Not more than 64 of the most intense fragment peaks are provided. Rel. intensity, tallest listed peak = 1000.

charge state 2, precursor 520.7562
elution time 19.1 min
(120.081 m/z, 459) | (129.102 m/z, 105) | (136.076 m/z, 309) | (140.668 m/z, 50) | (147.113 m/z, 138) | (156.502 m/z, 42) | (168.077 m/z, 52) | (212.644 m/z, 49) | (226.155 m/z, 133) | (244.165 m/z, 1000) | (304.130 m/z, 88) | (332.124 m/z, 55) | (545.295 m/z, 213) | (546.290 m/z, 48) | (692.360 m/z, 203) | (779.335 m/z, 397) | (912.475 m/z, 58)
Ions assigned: 147.113 [y1 +K], 244.165 [y2 +P], 545.295 [y5 +SVD], 692.360 [y6 +F], 129.102 [y1-H2O], 226.155 [y2-H2O], 168.077 [b2-H2O], 332.124 [b3-NH3], 779.335 [b7-H2O], 120.081 [immonium F], 136.076 [immonium Y]
Peptide: QGYFSVDPK - 99%
Mods: none; Molecular formula: C48H69N11O15; Theoretical neutral mass: 1039.4975 Da; Precursor error: +0.4 ppm; Bond coverage: 4 of 8; Protein: Glutamine--tRNA ligase (CPZ25_004265, A0A4P9C544); Precursor neutral mass: 1039.498 Da

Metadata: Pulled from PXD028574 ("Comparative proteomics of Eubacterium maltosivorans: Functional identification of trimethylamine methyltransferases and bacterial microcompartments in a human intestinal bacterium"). Species: Eubacterium maltosivorans. Recorded for this sample: material: cells; medium: basal medium with 2.5 g/L peptone and 2.5 g/L yeast extract; time: late exponential phase. The peptides result from digestion with trypsin. Fragment spectra were generated by HCD and measured on Orbitrap Exploris 480.